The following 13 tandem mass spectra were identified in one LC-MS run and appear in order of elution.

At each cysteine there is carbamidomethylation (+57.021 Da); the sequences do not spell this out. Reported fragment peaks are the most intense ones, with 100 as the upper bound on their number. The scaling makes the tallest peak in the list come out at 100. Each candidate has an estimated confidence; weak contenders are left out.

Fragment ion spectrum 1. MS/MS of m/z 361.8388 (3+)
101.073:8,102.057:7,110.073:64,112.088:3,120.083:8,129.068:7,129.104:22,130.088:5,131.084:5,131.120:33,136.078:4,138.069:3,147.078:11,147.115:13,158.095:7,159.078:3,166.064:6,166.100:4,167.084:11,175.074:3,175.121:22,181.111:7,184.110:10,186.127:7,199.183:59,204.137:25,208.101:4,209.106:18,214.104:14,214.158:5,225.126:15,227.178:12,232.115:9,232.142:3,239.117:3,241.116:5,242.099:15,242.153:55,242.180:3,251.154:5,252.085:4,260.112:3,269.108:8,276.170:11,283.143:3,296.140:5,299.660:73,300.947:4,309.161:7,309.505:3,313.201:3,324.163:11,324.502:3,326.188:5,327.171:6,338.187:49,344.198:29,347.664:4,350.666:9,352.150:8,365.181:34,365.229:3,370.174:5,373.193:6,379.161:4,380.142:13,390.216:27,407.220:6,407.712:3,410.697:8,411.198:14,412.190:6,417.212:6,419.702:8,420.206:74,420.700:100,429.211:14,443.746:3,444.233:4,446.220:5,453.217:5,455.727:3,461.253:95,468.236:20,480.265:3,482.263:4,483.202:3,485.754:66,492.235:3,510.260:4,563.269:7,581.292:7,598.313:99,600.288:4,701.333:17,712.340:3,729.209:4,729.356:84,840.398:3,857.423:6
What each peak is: imm(H) = 110.073, y2 = 338.187, y1 = 175.121, y5 = 701.333, a2 = 147.078, y6-H2O++ = 410.697, imm(F) = 120.083, y6++ = 419.702, y1-NH3 = 158.095, y3 = 453.217, y7-H2O++ = 446.220, imm(Y) = 136.078, y4 = 600.288, imm(R-NH3) = 112.088, b2 = 175.074
Peptide call: SSAHTFDYR [good]
Probable co-eluting peptide: ILQMHANTR, charge 3, m/z 361.87; its peaks: b2 = 227.178, y2 = 276.170, y3 = 390.216, y4 = 461.253, y5 = 598.313, y6 = 729.356, y7 = 857.423

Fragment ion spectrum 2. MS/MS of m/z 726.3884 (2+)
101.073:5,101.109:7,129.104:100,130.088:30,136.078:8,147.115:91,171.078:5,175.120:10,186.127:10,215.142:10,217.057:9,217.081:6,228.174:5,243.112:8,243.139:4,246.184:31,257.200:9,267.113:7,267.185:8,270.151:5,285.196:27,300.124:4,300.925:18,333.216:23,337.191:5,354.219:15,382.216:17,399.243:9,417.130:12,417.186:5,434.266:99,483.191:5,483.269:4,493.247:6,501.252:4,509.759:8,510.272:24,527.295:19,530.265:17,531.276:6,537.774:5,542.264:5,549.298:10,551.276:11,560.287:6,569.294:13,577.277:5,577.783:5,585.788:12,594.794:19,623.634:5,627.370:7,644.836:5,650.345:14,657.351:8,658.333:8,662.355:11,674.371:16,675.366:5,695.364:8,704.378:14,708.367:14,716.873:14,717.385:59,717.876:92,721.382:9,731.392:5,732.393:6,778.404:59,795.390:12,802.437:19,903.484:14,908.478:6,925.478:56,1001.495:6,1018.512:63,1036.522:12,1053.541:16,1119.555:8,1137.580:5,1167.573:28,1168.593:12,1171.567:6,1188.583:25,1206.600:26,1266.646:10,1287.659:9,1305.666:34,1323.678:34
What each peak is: y1-H2O = 129.104, y4 = 434.266, precursor-NH3++ = 717.876, y1 = 147.115, b10 = 1018.512, precursor-H2O++ = 717.385, y8 = 778.404, y9 = 925.478, y13 = 1323.678, b13 = 1305.666, y2 = 246.184, y1-NH3 = 130.088, y11 = 1167.573, b3 = 285.196, b12 = 1206.600, b12-H2O = 1188.583, b5-NH3 = 510.272, y3 = 333.216, b8 = 802.437, b5 = 527.295, b12-H2O++ = 594.794, b4-NH3 = 382.216, y10 = 1053.541, b6 = 674.371, b9 = 903.484, y6 = 650.345, y10-NH3 = 1036.522, b11-H2O++ = 551.276, y12 = 1266.646, y5 = 549.298, b2 = 186.127, y7 = 721.382, b13-H2O = 1287.659, b4 = 399.243, a3 = 257.200, b10++ = 509.759, b6-NH3 = 657.351, b11 = 1119.555, internal NQ = 243.112, b3-H2O = 267.185, a1 = 101.109, b10-NH3 = 1001.495, b11++ = 560.287, y5-H2O = 531.276, b7 = 731.392, y2-H2O = 228.174, imm(Q) = 101.073, b10-NH3++ = 501.252
Peptide call: KGVNQFGATDTSVK [firm]

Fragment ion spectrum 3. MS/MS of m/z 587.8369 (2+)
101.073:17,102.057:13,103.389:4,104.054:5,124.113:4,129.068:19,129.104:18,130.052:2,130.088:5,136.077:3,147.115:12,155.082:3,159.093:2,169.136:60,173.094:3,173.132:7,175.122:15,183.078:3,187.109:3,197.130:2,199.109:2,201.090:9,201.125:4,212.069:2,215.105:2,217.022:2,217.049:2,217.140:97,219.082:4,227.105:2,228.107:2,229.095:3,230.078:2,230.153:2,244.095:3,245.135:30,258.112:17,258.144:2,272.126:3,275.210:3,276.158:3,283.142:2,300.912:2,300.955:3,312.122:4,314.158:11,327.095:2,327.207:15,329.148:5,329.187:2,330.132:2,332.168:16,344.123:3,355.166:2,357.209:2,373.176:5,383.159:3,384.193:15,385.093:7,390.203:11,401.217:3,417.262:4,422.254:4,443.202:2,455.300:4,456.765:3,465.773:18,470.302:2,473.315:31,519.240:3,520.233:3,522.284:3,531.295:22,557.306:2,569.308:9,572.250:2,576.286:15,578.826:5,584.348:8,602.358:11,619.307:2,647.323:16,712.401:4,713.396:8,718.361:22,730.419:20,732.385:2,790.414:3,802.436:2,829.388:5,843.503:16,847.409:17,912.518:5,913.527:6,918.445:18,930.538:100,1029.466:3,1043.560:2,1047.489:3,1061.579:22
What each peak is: y8 = 930.538, a2 = 217.140, y4 = 473.315, b2 = 245.135, y9 = 1061.579, y9++ = 531.295, y6 = 730.419, y8++ = 465.773, y1-H2O = 129.104, imm(Q) = 101.073, b3 = 332.168, y7 = 843.503, internal PTK = 327.207, imm(E) = 102.057, y1 = 147.115, b3-H2O = 314.158, y5 = 602.358, y6-NH3 = 713.396, y5-H2O = 584.348, internal SL-CO = 173.132, imm(M) = 104.054, y1-NH3 = 130.088, precursor-H2O++ = 578.826, internal SL = 201.125, y7++ = 422.254, internal MS = 219.082, y4-H2O = 455.300, y9-H2O++ = 522.284, y8-H2O++ = 456.765, y2 = 275.210, internal SLQ = 329.187, internal PT = 199.109, y9-H2O = 1043.560, internal TK = 230.153, internal QEP = 355.166, internal EP = 227.105
Peptide call: IMSLQEPTKK [firm]
Probable co-eluting peptide: GAEAEAAWNEK, charge 2, m/z 588.28; its peaks: b2 = 129.068, b3 = 258.112, y2 = 276.158, b4 = 329.148, y3 = 390.203, y4 = 576.286, y5 = 647.323, y6 = 718.361, y7 = 847.409, y8 = 918.445, y9 = 1047.489

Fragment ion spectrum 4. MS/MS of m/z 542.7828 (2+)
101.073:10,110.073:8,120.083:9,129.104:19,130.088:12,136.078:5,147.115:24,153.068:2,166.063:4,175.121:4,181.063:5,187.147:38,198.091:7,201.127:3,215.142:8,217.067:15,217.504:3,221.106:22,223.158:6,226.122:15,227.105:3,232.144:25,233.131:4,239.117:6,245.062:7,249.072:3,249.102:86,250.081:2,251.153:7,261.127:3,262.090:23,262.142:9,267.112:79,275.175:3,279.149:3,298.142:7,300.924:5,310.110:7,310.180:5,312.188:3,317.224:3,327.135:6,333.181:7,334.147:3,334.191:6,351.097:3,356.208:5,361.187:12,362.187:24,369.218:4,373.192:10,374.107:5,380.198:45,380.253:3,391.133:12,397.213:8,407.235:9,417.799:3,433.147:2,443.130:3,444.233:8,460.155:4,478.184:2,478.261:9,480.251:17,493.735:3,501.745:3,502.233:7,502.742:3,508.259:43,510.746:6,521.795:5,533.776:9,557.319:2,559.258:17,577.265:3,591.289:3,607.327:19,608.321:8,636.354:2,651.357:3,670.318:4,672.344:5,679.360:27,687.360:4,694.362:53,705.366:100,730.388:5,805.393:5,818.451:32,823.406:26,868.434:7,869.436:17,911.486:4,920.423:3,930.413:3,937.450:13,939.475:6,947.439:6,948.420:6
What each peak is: y6 = 705.366, b2-H2O = 249.102, b2 = 267.112, b3 = 380.198, y7 = 818.451, y1 = 147.115, b3-H2O = 362.187, y1-H2O = 129.104, y4 = 480.251, internal PQFAD = 559.258, internal PQ = 226.122, y1-NH3 = 130.088, internal PQF = 373.192, imm(Q) = 101.073, precursor-H2O++ = 533.776, imm(F) = 120.083, y8++ = 478.261, y2 = 262.142, imm(H) = 110.073, internal PQFA = 444.233, y3 = 333.181, internal HL = 251.153, internal HL-CO = 223.158, a2 = 239.117, y6-H2O = 687.360, y5-NH3 = 591.289
Peptide call: EHLPQFADK [firm]
Probable co-eluting peptide: M(ox)NESVFEGR, charge 2, m/z 542.75; its peaks: y1 = 175.121, y2 = 232.144, b2 = 262.090, y3 = 361.187, b3 = 391.133, y4 = 508.259, y5 = 607.327, y6 = 694.362, y7 = 823.406, y8 = 937.450

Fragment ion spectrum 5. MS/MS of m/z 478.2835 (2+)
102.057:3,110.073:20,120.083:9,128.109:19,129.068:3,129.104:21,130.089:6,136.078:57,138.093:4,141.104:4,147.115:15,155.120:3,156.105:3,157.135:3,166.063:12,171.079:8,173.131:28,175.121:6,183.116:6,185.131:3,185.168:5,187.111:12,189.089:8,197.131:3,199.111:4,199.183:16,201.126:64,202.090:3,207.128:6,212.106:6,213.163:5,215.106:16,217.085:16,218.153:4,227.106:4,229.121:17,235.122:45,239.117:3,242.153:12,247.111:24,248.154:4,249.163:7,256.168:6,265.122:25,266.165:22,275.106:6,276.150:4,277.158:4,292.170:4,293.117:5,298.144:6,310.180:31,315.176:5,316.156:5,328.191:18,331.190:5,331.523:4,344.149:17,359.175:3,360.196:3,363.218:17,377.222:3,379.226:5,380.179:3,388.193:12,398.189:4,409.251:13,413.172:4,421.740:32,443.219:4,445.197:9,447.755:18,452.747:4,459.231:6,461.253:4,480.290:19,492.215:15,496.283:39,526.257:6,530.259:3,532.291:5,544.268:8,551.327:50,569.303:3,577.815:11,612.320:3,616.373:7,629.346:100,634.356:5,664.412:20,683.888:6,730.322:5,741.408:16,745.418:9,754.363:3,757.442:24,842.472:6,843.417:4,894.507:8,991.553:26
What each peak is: y2-NH3 = 201.126, y8++ = 421.740, y1-H2O = 129.104, y1 = 147.115, y7 = 745.418, y6 = 616.373, b5 = 526.257, y1-NH3 = 130.089, y8 = 842.472, y2 = 218.153, imm(E) = 102.057
Peptide call: LPEADIVAK [good]

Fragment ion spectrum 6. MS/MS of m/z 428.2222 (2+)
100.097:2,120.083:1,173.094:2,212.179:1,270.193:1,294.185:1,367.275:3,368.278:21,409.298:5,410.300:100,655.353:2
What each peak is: a2 = 173.094, y5 = 655.353, imm(F) = 120.083, y2 = 294.185
Peptide call: AEFDVFK [good]

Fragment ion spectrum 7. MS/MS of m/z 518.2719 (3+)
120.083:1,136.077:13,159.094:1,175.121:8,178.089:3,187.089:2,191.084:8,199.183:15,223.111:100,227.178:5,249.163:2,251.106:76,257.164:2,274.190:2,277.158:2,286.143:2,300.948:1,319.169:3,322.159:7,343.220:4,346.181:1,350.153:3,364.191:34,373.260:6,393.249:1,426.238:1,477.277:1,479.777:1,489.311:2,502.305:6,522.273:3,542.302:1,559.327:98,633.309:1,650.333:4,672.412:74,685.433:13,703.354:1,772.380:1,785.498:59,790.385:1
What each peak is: y1 = 175.121, y5 = 650.333, y4 = 522.273, b3 = 257.164, imm(F) = 120.083, b8 = 790.385, y5-NH3 = 633.309, b7 = 703.354, b8-H2O = 772.380
Peptide call: KAGMSIDSLQEFAR [good]

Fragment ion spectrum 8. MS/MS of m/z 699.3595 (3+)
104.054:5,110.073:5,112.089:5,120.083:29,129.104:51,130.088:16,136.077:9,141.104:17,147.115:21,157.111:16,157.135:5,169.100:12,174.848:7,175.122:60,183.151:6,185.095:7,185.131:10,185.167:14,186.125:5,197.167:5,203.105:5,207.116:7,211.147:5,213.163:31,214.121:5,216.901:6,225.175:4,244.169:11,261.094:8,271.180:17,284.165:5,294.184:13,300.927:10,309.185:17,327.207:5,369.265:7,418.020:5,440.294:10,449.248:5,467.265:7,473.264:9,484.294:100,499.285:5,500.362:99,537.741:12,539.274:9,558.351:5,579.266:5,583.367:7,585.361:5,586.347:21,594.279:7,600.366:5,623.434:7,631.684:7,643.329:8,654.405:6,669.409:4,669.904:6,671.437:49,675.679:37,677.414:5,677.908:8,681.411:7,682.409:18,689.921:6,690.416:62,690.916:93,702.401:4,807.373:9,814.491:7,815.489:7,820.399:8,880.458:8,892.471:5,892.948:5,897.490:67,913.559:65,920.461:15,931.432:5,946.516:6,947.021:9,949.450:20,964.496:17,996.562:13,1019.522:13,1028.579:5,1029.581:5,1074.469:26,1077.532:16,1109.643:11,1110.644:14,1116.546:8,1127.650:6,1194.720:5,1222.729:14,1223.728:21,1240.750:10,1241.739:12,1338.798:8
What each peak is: y1-H2O = 129.104, y17+++ = 675.679, imm(F) = 120.083, y1 = 147.115, y7 = 949.450, y16++ = 964.496, a2 = 141.104, y1-NH3 = 130.088, y8 = 1077.532, b9 = 920.461, y2 = 294.184, b10 = 1019.522, b2 = 169.100, y8++ = 539.274, imm(Y) = 136.077, b8 = 807.373, y6 = 820.399, y16+++ = 643.329, imm(H) = 110.073, y14++ = 892.471, b16-H2O++ = 892.948, y7-H2O = 931.432, b6 = 579.266
Peptide call: APSGHEVELVKEESYFFK [good]

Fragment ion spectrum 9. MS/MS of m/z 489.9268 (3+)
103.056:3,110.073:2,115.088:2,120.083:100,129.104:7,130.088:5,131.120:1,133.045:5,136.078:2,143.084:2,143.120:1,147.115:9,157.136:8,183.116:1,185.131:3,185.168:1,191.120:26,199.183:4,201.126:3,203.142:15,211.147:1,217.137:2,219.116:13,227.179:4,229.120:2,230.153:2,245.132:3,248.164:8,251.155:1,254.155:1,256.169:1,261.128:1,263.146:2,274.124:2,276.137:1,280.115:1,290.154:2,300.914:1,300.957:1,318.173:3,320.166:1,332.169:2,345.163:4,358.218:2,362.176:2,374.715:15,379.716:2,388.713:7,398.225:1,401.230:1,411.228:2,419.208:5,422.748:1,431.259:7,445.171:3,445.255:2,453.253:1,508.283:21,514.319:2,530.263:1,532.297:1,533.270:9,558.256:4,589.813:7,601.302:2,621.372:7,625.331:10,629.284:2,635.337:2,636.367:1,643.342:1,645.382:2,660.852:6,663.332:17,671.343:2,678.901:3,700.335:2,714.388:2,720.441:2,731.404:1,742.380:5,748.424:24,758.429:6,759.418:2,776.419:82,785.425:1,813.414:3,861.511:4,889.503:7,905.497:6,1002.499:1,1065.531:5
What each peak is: imm(F) = 120.083, a2 = 191.120, y4 = 508.283, b2 = 219.116, y10++ = 625.331, y1 = 147.115, y8++ = 533.270, y2 = 248.164, internal AL-CO = 157.136, y1-H2O = 129.104, y5 = 621.372, y9++ = 589.813, y7 = 905.497, y11++ = 660.852, y6 = 758.429, y8 = 1065.531, imm(C(cam)) = 133.045, y1-NH3 = 130.088, internal LCFH = 558.256, internal ALC = 345.163, internal AL = 185.131, internal CFH = 445.171, internal AA-CO = 115.088, imm(H) = 110.073, y6++ = 379.716, internal LC = 274.124, y3 = 411.228, b3 = 290.154, y2-H2O = 230.153, internal PYT = 362.176, imm(Y) = 136.078, internal AA = 143.084, internal AAL = 256.169, internal HL = 251.155, internal FHL = 398.225, y7++ = 453.253, internal LP = 211.147, internal PY = 261.128
Peptide call: FAALCFHLPYTK [firm]

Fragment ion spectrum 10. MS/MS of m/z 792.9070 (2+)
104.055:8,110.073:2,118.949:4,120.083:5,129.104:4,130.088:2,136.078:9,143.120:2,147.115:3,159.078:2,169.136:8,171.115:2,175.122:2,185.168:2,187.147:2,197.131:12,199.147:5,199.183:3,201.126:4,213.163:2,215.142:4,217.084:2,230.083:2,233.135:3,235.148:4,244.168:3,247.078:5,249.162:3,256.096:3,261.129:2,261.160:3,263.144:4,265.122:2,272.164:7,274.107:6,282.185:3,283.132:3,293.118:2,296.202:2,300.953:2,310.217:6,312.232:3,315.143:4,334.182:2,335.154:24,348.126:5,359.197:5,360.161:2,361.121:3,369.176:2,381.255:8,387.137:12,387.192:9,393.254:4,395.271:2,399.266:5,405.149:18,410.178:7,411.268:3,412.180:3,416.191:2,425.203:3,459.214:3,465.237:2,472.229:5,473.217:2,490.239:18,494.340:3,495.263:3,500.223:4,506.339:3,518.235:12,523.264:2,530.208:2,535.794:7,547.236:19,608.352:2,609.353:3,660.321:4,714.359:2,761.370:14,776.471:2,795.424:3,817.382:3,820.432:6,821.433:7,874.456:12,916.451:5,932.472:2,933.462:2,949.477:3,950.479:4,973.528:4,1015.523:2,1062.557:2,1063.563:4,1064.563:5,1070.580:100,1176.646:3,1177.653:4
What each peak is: imm(Y) = 136.078, imm(M) = 104.055, b3 = 410.178, y7 = 820.432, imm(F) = 120.083, y1-H2O = 129.104, a2 = 235.148, b2 = 263.144, y8 = 949.477, y1 = 147.115, y4 = 495.263, y2 = 261.160, b4 = 523.264, y5 = 608.352, y9 = 1062.557, y1-NH3 = 130.088
Peptide call: VYM(ox)LIEPDLSFNK [good]

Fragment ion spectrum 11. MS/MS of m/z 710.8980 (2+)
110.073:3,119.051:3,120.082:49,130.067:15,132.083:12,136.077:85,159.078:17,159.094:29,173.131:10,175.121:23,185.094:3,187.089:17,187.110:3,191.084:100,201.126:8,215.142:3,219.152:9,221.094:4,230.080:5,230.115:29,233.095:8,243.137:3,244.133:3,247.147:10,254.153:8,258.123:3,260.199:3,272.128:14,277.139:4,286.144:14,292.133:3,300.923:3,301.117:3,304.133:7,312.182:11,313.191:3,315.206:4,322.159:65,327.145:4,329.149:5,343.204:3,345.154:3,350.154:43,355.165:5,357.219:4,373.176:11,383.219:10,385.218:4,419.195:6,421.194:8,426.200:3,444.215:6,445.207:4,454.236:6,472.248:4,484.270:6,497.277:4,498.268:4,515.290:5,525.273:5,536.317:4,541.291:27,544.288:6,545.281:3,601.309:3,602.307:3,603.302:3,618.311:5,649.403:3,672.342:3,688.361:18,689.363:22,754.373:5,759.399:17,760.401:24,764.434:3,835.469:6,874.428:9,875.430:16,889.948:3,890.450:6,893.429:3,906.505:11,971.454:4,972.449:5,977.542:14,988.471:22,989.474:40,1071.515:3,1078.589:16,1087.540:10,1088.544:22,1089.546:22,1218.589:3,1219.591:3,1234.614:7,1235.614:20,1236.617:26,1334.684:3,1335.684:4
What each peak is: imm(F) = 120.082, b3 = 230.115, b2 = 159.078, y10 = 1078.589, y9 = 977.542, y8 = 906.505, y7 = 835.469, b9-H2O = 754.373, b6 = 515.290, y4 = 536.317, a4 = 315.206, b6-H2O = 497.277, b4 = 343.204, y5 = 649.403, y6 = 764.434, y2 = 260.199
Peptide call: TGALTAAADIFELK [good]
Probable co-eluting peptide: YWASLGDVFVNDAFGTAHR, charge 3, m/z 709.35; its peaks: y1 = 175.121, y2 = 312.182, b2 = 350.154, y3 = 383.219, b3 = 421.194, y4 = 484.270, y5 = 541.291, y6 = 688.361, y7 = 759.399, y8 = 874.428, y9 = 988.471, y10 = 1087.540, y11 = 1234.614

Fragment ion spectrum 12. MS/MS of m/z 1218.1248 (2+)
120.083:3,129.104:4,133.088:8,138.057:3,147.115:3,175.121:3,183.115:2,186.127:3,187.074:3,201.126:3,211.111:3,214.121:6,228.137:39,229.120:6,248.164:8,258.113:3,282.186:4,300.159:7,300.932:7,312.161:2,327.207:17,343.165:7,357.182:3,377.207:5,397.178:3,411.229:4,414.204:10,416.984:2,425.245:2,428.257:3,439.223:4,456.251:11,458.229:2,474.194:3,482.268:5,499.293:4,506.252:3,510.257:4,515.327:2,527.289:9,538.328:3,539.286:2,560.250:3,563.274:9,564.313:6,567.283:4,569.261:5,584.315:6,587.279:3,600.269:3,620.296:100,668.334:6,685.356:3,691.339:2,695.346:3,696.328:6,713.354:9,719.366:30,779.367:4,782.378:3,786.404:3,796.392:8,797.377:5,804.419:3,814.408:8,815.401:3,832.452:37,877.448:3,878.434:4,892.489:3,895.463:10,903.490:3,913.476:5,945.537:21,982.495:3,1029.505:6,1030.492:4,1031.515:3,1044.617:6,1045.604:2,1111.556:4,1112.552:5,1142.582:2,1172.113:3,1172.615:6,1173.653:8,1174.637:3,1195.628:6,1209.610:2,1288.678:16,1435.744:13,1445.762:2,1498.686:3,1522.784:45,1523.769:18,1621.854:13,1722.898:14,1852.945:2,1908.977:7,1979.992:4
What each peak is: y6 = 620.296, y14 = 1522.784, b2 = 228.137, y8 = 832.452, y7 = 719.366, y9 = 945.537, b3 = 327.207, y12 = 1288.678, y16 = 1722.898, y13 = 1435.744, y15 = 1621.854, b4 = 456.251, b9-H2O = 895.463, internal NVEA = 414.204, b5 = 527.289, y5 = 563.274, b7 = 713.354, b8 = 814.408, y11 = 1173.653, y2 = 248.164, b8-H2O = 796.392, y18 = 1908.977, internal VEA = 300.159, internal NVE = 343.165, y10 = 1044.617, b7-NH3 = 696.328, b6 = 584.315, internal VE = 229.120, internal NV = 214.121, b9 = 913.476, y3 = 377.207, b8-NH3 = 797.377, b5-NH3 = 510.257, b6-NH3 = 567.283, b4-NH3 = 439.223, a5 = 499.293, y1-H2O = 129.104, y19 = 1979.992, internal VEAG = 357.182, a7 = 685.356, a4 = 428.257, y1 = 147.115, b7-H2O = 695.346, y4 = 506.252, b2-NH3 = 211.111, a8 = 786.404, b10-H2O = 982.495, internal NV-CO = 186.127, internal GE = 187.074, internal TV = 201.126, imm(F) = 120.083, internal EAG = 258.113, precursor-NH3++ = 1209.610, internal TV-H2O = 183.115
Peptide call: LNVEAGETVSFDEVILVGGEETK [firm]

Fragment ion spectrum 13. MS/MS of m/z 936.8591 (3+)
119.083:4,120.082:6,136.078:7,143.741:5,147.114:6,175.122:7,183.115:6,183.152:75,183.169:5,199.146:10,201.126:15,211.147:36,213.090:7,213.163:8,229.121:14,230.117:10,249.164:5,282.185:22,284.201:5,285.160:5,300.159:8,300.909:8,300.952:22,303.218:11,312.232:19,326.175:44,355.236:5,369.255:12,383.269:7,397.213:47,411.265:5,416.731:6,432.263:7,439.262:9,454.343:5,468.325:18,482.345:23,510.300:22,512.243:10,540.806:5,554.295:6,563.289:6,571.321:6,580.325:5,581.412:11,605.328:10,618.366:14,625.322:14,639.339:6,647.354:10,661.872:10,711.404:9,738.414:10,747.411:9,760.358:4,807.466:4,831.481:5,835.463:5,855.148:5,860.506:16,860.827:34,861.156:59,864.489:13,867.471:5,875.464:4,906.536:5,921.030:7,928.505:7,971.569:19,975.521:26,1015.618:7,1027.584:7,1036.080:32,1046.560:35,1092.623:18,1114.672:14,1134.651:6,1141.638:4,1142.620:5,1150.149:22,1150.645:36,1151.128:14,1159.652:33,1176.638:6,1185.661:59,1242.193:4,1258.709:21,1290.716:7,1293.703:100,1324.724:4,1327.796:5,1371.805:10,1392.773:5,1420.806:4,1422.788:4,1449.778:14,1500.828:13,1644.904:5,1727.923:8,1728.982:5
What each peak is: y21++ = 1185.661, internal DPIA = 397.213, b3 = 326.175, y20++ isotope = 1150.645, y9 = 1046.560, y10 = 1159.652, y18++ = 1036.080, y8 = 975.521, b5 = 510.300, internal PIA = 282.185, y20++ = 1150.149, y11 = 1258.709, y17++ = 971.569, y19++ = 1092.623, y7 = 860.506, a2 = 201.126, b2 = 229.121, y5 = 618.366, b6 = 625.322, y13 = 1500.828, y15++ = 864.489, y2 = 303.218, y12 = 1371.805, b7 = 738.414, b4 = 439.262, y6 = 747.411, internal IAD = 300.159, y23++ = 1290.716, y1 = 175.122, y18-NH3++ = 1027.584, y16++ = 921.030, y3 = 432.263, internal PIADIE = 639.339, y21-H2O++ = 1176.638, y10-H2O++ = 571.321, internal VLA = 284.201, y10-NH3 = 1142.620, a4 = 411.265, y10++ = 580.325, b8 = 867.471, y10-H2O = 1141.638, y22++ = 1242.193, y14++ = 807.466
Peptide call: IDPIADIETINLELVLADLESVEKR [firm]

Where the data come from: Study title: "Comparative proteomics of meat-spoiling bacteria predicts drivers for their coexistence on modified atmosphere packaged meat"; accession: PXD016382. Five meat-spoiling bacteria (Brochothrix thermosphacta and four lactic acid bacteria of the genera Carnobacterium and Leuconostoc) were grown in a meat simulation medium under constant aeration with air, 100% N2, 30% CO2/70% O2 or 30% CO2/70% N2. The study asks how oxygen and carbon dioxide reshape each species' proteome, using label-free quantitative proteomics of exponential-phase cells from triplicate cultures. Recorded for this sample: material: bacterial cells; medium: meat simulation medium; time: exponential growth phase. The protease here was trypsin. Instrument: Q Exactive HF-X, HCD.